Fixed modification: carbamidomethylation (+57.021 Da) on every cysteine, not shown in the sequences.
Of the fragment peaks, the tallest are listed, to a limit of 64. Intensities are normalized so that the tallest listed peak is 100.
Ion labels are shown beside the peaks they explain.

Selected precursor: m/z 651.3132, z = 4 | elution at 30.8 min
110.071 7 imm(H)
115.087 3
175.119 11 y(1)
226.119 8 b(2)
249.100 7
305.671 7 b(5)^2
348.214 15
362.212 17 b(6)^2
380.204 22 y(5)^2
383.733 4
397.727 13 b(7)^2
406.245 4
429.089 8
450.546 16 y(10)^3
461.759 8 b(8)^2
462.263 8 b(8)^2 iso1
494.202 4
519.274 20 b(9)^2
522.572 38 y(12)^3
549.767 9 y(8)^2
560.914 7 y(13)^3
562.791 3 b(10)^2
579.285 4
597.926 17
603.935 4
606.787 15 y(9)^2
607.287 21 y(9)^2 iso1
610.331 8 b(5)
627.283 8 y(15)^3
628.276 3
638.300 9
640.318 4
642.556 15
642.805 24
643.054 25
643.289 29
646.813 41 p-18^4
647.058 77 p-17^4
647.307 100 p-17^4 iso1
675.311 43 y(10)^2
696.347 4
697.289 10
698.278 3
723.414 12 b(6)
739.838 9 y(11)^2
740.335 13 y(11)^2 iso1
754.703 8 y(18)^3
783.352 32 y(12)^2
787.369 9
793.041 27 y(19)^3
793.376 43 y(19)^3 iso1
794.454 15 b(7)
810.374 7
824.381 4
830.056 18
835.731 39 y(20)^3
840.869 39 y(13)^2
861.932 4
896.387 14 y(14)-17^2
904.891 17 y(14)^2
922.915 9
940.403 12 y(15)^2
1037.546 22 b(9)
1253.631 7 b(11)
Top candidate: PQDRLLAQDSEHNHSDRNWQR (99%)
Mods: none
Molecular formula: C107H164N40O37
Monoisotopic mass: 2601.2181 Da
Error: +2.1 ppm
Bonds covered: 14 of 20
Source protein: Voltage-dependent L-type calcium channel subunit beta-3 (CACNB3, P54284)
Taxon: Homo sapiens
Neutral mass: 2601.224 Da
Order not shown by the fragments: R4-L5, H14-D16, R17-Q20

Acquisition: Sample: Homo sapiens. Fragmentation by HCD.